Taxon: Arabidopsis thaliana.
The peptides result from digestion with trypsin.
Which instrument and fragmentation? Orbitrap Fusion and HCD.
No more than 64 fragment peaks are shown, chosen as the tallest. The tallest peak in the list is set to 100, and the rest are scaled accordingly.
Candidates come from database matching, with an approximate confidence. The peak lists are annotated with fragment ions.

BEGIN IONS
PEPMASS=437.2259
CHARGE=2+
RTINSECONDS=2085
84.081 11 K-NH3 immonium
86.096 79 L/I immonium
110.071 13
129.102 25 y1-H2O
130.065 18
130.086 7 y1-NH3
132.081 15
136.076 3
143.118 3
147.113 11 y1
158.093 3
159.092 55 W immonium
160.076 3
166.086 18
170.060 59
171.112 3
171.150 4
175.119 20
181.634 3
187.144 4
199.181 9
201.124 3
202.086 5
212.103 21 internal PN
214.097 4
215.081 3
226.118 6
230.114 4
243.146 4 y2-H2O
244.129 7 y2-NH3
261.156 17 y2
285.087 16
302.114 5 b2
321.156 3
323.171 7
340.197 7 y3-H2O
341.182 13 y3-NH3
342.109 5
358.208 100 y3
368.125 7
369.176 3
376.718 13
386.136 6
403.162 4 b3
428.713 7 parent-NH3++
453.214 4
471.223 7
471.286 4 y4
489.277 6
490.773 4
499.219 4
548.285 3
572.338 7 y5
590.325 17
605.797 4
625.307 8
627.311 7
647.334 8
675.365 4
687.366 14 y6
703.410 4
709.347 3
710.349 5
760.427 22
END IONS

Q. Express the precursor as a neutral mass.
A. Multiplying (m/z − 1.00728) by 2 gives a neutral mass of 872.437 Da.

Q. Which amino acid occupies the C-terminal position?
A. Lysine (K).

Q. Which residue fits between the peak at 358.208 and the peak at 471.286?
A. The two peaks differ by 113.078; this matches leucine or isoleucine (L/I), residue mass 113.084.

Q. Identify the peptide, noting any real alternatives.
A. WDTIPNK
Chance of being right: 99%

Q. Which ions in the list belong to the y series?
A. y1, y2, y3, y4, y5 and y6.

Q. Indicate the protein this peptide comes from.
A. GTPase Der (AXX17_At3g12040, A0A178VLJ5), residues 505 to 511 (shared; other genes: 4).